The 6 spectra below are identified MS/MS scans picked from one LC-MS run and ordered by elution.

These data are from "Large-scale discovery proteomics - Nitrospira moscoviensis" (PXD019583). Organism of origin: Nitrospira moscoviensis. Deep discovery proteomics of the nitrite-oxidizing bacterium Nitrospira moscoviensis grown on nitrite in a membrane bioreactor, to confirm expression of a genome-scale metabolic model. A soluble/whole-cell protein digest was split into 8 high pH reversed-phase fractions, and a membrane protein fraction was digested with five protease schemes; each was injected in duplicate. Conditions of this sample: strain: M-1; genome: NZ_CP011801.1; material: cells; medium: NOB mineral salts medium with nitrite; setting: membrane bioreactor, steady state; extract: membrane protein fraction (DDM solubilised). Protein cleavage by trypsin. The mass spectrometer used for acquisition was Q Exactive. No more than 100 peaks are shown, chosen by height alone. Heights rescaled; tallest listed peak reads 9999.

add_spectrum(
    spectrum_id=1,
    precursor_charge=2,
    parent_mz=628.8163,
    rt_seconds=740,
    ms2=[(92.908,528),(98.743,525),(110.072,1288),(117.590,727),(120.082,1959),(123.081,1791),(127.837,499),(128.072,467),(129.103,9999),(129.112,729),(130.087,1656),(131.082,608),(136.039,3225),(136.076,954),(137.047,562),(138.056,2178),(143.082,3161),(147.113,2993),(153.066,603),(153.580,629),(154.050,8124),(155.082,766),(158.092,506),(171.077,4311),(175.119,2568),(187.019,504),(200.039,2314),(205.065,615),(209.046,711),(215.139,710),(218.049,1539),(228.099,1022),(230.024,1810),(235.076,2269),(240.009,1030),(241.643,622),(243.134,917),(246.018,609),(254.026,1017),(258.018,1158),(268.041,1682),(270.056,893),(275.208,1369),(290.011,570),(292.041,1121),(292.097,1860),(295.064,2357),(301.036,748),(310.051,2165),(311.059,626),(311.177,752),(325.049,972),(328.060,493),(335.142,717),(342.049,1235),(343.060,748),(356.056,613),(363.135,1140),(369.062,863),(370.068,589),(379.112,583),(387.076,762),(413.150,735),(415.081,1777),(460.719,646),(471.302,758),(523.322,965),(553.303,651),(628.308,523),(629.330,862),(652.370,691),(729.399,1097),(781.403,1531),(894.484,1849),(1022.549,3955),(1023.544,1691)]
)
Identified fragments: 147.113 [y1 +K] | 275.208 [y2 +K] | 523.322 [y4 +TF] | 652.370 [y5 +E] | 781.403 [y6 +E] | 894.484 [y7 +L] | 1022.549 [y9 +GA] | 235.076 [b2 +SM[Oxidation]] | 292.097 [b3 +G] | 363.135 [b4 +A] | 129.103 [y1-H2O] | 130.087 [y1-NH3] | 171.077 [b2-CH4SO] | 228.099 [b3-CH4SO] | 120.082 [Imm-F] | 1023.544 [y9 iso1]
Top candidate: SM[Oxidation]GALEETFKK (prob. 99%)
Explained intensity: 36% | Protein match: Stress-induced protein (NITMOv2_2080, A0A0K2GD28)

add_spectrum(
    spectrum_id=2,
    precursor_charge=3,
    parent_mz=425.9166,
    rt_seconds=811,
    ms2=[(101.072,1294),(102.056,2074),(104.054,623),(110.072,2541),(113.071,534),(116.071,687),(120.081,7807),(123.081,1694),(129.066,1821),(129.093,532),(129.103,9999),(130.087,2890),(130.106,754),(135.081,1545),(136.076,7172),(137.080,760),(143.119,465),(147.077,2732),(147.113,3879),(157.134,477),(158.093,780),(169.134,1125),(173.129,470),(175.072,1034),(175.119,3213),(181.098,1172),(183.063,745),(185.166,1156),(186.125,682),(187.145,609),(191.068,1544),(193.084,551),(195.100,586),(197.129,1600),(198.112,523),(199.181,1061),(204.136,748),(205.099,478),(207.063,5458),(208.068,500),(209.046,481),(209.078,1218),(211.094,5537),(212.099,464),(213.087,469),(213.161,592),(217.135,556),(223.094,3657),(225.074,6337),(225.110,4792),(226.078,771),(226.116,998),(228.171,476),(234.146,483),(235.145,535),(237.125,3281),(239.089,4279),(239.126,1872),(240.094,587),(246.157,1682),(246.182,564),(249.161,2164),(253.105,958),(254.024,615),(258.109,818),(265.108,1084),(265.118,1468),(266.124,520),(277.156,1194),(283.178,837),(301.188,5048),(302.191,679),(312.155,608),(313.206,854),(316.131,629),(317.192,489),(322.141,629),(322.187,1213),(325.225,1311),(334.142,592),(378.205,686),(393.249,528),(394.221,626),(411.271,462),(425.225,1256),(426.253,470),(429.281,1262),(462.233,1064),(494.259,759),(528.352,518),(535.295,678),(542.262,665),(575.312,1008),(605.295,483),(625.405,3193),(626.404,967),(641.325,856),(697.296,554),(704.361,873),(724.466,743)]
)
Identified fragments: 147.113 [y1 +K] | 204.136 [y2 +G] | 301.188 [y3 +P] | 429.281 [y4 +K] | 528.352 [y5 +V] | 625.405 [y6 +P] | 313.206 [y6^2+] | 175.072 [b2 +SS] | 129.103 [y1-H2O] | 130.087 [y1-NH3] | 186.125 [y2-H2O] | 283.178 [y3-H2O] | 411.271 [y4-H2O] | 258.109 [b3-H2O] | 147.077 [a2] | 325.225 [int PVK] | 378.205 [int TYI] | 136.076 [Imm-Y] | 130.106 [y1-H2O iso1] | 137.080 [Imm-Y iso1] | 302.191 [y3 iso1] | 626.404 [y6 iso1]
Top candidate: SSTYIVPVKPGK (prob. 99%)
Explained intensity: 31% | Protein match: Uncharacterized protein (NITMOv2_2386, A0A0K2GCW2)

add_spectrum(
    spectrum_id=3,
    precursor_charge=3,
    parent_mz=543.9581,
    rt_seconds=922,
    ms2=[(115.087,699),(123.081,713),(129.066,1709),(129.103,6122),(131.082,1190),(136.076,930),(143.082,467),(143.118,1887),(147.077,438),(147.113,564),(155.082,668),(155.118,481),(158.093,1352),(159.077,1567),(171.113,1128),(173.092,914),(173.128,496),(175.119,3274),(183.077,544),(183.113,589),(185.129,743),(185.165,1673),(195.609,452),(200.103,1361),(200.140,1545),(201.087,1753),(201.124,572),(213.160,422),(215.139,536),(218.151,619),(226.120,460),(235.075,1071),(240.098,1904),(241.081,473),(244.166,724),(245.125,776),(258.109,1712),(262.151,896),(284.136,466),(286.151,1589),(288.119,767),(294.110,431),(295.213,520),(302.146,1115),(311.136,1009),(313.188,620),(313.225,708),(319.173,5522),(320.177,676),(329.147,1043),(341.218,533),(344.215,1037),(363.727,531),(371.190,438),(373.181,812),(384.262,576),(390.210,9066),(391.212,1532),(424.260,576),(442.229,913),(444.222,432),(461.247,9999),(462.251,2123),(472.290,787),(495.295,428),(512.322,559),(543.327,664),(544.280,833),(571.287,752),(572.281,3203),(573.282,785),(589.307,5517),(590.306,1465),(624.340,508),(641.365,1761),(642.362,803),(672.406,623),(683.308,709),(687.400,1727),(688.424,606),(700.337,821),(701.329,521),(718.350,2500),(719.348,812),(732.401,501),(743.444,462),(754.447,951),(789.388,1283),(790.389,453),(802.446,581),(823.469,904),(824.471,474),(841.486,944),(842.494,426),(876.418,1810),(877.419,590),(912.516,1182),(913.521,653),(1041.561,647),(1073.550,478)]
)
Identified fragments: 175.119 [y1 +R] | 262.151 [y2 +S] | 319.173 [y3 +G] | 390.210 [y4 +A] | 195.609 [y4^2+] | 461.247 [y5 +A] | 589.307 [y6 +Q] | 718.350 [y7 +E] | 789.388 [y8 +A] | 876.418 [y9 +S] | 200.140 [b2 +AK] | 313.225 [b3 +L] | 384.262 [b4 +A] | 512.322 [b5 +Q] | 641.365 [b6 +E] | 754.447 [b7 +L] | 841.486 [b8 +S] | 912.516 [b9 +A] | 1041.561 [b10 +E] | 158.093 [y1-NH3] | 245.125 [y2-NH3] | 302.146 [y3-NH3] | 373.181 [y4-NH3] | 444.222 [y5-NH3] | 572.281 [y6-NH3] | 286.151 [y6-H2O^2+] | 700.337 [y7-H2O] | 701.329 [y7-NH3] | 183.113 [b2-NH3] | 295.213 [b3-H2O] | 495.295 [b5-NH3] | 624.340 [b6-NH3] | 823.469 [b8-H2O] | 115.087 [int AA-CO] | 129.066 [int AG] | 131.082 [int SA-CO] | 143.082 [int AA] | 159.077 [int SA] | 173.092 [int AE-CO] | 173.128 [int LS-CO] | 183.077 [int AE-H2O] | 185.129 [int LA] | 200.103 [int AQ] | 201.087 [int AE] | 201.124 [int LS] | 240.098 [int QE-H2O] | 258.109 [int QE] | 288.119 [int SAE] | 311.136 [int AQE-H2O] | 313.188 [int LAQ] | 329.147 [int AQE] | 371.190 [int QEL] | 442.229 [int LAQE] | 320.177 [y3 iso1] | 391.212 [y4 iso1] | 462.251 [y5 iso1] | 573.282 [y6-NH3 iso1] | 590.306 [y6 iso1] | 719.348 [y7 iso1] | 790.389 [y8 iso1] | 824.471 [b8-H2O iso1] | 842.494 [b8 iso1] | 877.419 [y9 iso1] | 913.521 [b9 iso1]
Top candidate: AKLAQELSAEQAAGSR (prob. 98%)
Explained intensity: 74% | Protein match: OmpA-like domain-containing protein (NITMOv2_2507, A0A0K2GD97)

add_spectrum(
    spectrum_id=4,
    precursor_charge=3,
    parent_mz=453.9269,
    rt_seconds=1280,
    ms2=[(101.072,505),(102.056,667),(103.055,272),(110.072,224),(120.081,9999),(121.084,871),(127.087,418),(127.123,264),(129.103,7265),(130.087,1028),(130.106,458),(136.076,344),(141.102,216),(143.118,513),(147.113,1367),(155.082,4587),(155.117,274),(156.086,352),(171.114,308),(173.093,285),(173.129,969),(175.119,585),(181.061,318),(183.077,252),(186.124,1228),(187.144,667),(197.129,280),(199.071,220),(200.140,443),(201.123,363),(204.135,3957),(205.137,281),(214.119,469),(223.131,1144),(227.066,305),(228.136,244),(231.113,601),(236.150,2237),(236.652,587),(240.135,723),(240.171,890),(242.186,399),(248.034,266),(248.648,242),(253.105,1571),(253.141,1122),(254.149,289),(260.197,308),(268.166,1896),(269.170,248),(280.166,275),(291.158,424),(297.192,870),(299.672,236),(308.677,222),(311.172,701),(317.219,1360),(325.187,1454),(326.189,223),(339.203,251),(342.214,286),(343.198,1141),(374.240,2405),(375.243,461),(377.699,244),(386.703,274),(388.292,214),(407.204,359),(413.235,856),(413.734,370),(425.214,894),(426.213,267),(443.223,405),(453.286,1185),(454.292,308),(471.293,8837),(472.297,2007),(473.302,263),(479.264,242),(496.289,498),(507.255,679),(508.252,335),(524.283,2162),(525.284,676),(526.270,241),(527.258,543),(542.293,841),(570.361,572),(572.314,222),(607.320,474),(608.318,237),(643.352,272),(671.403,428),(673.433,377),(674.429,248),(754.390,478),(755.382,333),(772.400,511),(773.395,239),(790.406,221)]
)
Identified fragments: 147.113 [y1 +K] | 204.135 [y2 +G] | 317.219 [y3 +I] | 374.240 [y4 +G] | 471.293 [y5 +P] | 236.150 [y5^2+] | 570.361 [y6 +V] | 671.403 [y7 +T] | 443.223 [b4] | 542.293 [b5 +V] | 790.406 [b7 +FT] | 129.103 [y1-H2O] | 130.087 [y1-NH3] | 186.124 [y2-H2O] | 183.077 [b2-H2O] | 311.172 [b3-H2O] | 425.214 [b4-H2O] | 524.283 [b5-H2O] | 772.400 [b7-H2O] | 386.703 [b7-H2O^2+] | 102.056 [a1] | 173.093 [a2] | 127.087 [int PG-CO] | 143.118 [int GI-CO] | 155.082 [int PG] | 171.114 [int GI] | 173.129 [int TV-CO] | 197.129 [int VP] | 200.140 [int AK] | 201.123 [int TV] | 214.119 [int NV] | 228.136 [int GIG] | 254.149 [int VPG] | 268.166 [int PGI] | 325.187 [int PGIG] | 342.214 [int KNV] | 120.081 [Imm-F] | 121.084 [Imm-F iso1] | 130.106 [y1-H2O iso1] | 156.086 [int PG iso1] | 205.137 [y2 iso1] | 236.652 [y5^2+ iso1] | 269.170 [int PGI iso1] | 326.189 [int PGIG iso1] | 375.243 [y4 iso1] | 472.297 [y5 iso1] | 473.302 [y5 iso2] | 525.284 [b5-H2O iso1]
Top candidate: EAKNVFTVPGIGK (prob. 99%)
Explained intensity: 73% | Protein match: Viral histone-like protein (hupB, A0A0K2GIF8)

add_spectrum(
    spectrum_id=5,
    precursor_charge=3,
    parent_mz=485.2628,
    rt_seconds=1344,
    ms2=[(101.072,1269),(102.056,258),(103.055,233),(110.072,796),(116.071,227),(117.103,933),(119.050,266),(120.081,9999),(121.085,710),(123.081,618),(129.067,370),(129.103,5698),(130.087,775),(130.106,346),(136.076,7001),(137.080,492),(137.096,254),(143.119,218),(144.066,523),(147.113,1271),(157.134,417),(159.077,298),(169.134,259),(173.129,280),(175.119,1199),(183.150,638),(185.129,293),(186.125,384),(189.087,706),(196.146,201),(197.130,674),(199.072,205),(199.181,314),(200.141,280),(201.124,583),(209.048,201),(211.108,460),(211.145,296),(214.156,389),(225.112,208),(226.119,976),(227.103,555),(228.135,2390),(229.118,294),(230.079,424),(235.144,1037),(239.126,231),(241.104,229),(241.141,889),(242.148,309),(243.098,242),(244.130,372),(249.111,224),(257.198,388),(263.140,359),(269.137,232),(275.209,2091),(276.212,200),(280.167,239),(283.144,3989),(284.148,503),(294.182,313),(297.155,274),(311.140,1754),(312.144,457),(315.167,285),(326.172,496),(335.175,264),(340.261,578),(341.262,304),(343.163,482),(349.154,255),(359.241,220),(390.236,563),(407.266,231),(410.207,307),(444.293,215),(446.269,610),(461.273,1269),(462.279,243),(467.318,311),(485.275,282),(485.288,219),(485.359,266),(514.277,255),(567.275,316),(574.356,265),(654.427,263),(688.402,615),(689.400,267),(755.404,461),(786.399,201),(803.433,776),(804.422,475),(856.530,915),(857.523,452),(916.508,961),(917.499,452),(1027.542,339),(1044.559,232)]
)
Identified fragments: 147.113 [y1 +K] | 275.209 [y2 +K] | 390.236 [y3 +D] | 461.273 [y4 +A] | 574.356 [y5 +L] | 688.402 [y6 +N] | 803.433 [y7 +D] | 916.508 [y8 +I] | 311.140 [b2 +FY] | 410.207 [b3 +V] | 129.103 [y1-H2O] | 130.087 [y1-NH3] | 257.198 [y2-H2O] | 786.399 [y7-NH3] | 1027.542 [y9-NH3] | 514.277 [y9-NH3^2+] | 283.144 [a2] | 157.134 [int LA-CO] | 185.129 [int LA] | 200.141 [int VQ-CO] | 201.124 [int ID-CO] | 228.135 [int VQ] | 229.118 [int ID] | 230.079 [int DN] | 235.144 [int YV-CO] | 244.130 [int DK] | 263.140 [int YV] | 315.167 [int ADK] | 343.163 [int IDN] | 101.072 [Imm-Q] | 120.081 [Imm-F] | 136.076 [Imm-Y] | 121.085 [Imm-F iso1] | 130.106 [y1-H2O iso1] | 137.080 [Imm-Y iso1] | 276.212 [y2 iso1] | 284.148 [a2 iso1] | 312.144 [b2 iso1] | 462.279 [y4 iso1] | 689.400 [y6 iso1]
Top candidate: FYVQIDNLADKK (prob. 99%)
Explained intensity: 68% | Protein match: Putative TonB-dependent receptor (NITMOv2_0554, A0A0K2G7T3)

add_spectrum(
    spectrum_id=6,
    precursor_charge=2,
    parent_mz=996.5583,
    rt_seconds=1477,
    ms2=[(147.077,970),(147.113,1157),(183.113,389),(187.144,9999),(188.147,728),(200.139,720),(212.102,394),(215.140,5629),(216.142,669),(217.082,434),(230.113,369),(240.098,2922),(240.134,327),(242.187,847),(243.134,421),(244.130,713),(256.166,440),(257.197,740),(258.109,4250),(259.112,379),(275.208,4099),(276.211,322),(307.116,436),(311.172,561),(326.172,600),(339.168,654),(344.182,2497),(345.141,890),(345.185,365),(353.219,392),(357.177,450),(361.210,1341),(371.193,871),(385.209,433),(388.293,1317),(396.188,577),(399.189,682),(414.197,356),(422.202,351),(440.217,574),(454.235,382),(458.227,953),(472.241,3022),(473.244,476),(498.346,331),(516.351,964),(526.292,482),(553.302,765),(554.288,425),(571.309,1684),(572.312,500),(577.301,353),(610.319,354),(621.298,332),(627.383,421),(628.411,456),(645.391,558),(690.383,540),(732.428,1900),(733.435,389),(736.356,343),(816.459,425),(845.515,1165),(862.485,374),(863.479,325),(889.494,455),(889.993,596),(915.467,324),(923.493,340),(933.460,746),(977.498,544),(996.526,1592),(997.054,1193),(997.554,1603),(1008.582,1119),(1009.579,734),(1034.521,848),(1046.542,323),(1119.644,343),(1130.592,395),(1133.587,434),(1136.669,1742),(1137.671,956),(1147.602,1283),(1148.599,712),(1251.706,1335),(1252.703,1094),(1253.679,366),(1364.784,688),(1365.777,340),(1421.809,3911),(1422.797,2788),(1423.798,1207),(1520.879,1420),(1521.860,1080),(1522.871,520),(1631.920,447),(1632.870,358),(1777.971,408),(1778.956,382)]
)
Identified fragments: 147.113 [y1 +K] | 275.208 [y2 +K] | 388.293 [y3 +I] | 516.351 [y4 +Q] | 645.391 [y5 +E] | 732.428 [y6 +S] | 845.515 [y7 +L] | 1008.582 [y8 +Y] | 1136.669 [y9 +K] | 1251.706 [y10 +D] | 1364.784 [y11 +L] | 1421.809 [y12 +G] | 1520.879 [y13 +V] | 1777.971 [y15 +EQ] | 889.494 [y15^2+] | 215.140 [b2 +TI] | 344.182 [b3 +E] | 472.241 [b4 +Q] | 571.309 [b5 +V] | 1147.602 [b10] | 923.493 [b16^2+] | 257.197 [y2-H2O] | 627.383 [y5-H2O] | 1119.644 [y9-NH3] | 1631.920 [y14-NH3] | 816.459 [y14-NH3^2+] | 326.172 [b3-H2O] | 454.235 [b4-H2O] | 553.302 [b5-H2O] | 554.288 [b5-NH3] | 610.319 [b6-H2O] | 187.144 [a2] | 217.082 [int SE] | 230.113 [int EQ-CO] | 240.098 [int EQ-H2O] | 242.187 [int IK] | 243.134 [int IE] | 244.130 [int DK] | 258.109 [int EQ] | 339.168 [int EQV-H2O] | 345.141 [int SEQ] | 357.177 [int EQV] | 371.193 [int IEQ] | 385.209 [int VGLD] | 414.197 [int EQVG] | 458.227 [int LSEQ] | 188.147 [a2 iso1] | 216.142 [b2 iso1] | 259.112 [int EQ iso1] | 276.211 [y2 iso1] | 345.185 [b3 iso1] | 473.244 [b4 iso1] | 572.312 [b5 iso1] | 733.435 [y6 iso1] | 889.993 [y15^2+ iso1] | 1009.579 [y8 iso1] | 1137.671 [y9 iso1] | 1148.599 [b10 iso1] | 1252.703 [y10 iso1] | 1365.777 [y11 iso1]
Top candidate: TIEQVGLDKYLSEQIKK (prob. 99%)
Explained intensity: 74% | Protein match: Bacterioferritin (bfrA, A0A0K2G9N6)